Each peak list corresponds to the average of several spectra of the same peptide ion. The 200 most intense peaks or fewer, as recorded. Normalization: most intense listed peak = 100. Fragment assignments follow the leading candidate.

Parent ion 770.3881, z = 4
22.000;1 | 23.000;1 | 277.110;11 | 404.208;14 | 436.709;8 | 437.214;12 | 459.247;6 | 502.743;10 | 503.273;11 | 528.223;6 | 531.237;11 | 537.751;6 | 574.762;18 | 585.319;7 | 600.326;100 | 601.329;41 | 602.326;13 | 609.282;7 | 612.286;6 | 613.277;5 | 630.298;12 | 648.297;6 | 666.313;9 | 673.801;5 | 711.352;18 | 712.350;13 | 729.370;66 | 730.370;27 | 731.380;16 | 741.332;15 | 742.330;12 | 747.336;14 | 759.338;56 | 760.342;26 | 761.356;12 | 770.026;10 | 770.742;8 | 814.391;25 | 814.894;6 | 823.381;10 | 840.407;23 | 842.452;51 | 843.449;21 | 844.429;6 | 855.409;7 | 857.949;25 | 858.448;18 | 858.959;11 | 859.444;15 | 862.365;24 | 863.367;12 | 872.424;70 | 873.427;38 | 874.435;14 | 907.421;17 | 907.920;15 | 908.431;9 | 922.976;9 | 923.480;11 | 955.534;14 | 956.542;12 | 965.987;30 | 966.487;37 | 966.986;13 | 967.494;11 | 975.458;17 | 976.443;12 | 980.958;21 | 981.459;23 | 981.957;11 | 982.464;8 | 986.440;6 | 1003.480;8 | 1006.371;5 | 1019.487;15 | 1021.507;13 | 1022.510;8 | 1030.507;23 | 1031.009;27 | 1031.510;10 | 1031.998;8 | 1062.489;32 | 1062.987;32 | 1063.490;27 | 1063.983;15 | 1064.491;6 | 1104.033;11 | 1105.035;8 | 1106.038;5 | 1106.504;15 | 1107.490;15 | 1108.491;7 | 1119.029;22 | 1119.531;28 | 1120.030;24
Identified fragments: 277.110: int. FE, 404.208: y3, 436.709: b8²⁺, 503.273: y4, 531.237: b5, 574.762: b10²⁺, 600.326: y5, 601.329: y5 iso1, 602.326: y5 iso2, 609.282: b11-H2O²⁺, 612.286: b6-H2O, 613.277: b6-NH3, 630.298: b6, 673.801: b12-H2O²⁺, 711.352: y6-H2O, 712.350: y6-H2O iso1, 729.370: y6, 730.370: y6 iso1, 731.380: y6 iso2, 741.332: b7-H2O, 742.330: b7-H2O iso1, 759.338: b7, 760.342: b7 iso1, 761.356: b7 iso2, 842.452: y7, 843.449: y7 iso1, 844.429: a8, 855.409: b8-NH3, 857.949: y15²⁺, 858.448: y15²⁺ iso1, 858.959: y15²⁺ iso2, 872.424: b8, 873.427: b8 iso1, 874.435: b8 iso2, 907.421: b17²⁺, 907.920: b17²⁺ iso1, 908.431: b17²⁺ iso2, 955.534: y8, 956.542: y8 iso1, 965.987: y17²⁺, 966.487: y17²⁺ iso1, 966.986: y17²⁺ iso2, 967.494: y17²⁺ iso3, 980.958: b18²⁺, 981.459: b18²⁺ iso1, 981.957: b18²⁺ iso2, 982.464: b18²⁺ iso3, 1019.487: b9, 1021.507: y18-H2O²⁺, 1030.507: y18²⁺, 1031.009: y18²⁺ iso1, 1031.510: y18²⁺ iso2, 1031.998: y18²⁺ iso3, 1062.489: b19²⁺, 1062.987: b19²⁺ iso1, 1063.490: b19²⁺ iso2, 1063.983: b19²⁺ iso3, 1104.033: y19²⁺, 1119.029: b20²⁺, 1119.531: b20²⁺ iso1, 1120.030: b20²⁺ iso2
Proposed peptide: GTEKDVELFESEGVGHVFYLLEPVQEK 99%
PTMs: none; Formula: C140H212N32O46; Calculated monoisotopic mass: 3077.5233 Da; Explained intensity: 79%; Bond coverage: 15 of 26

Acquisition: The sample analysed here came from Zea mays. The fragmentation method was CID.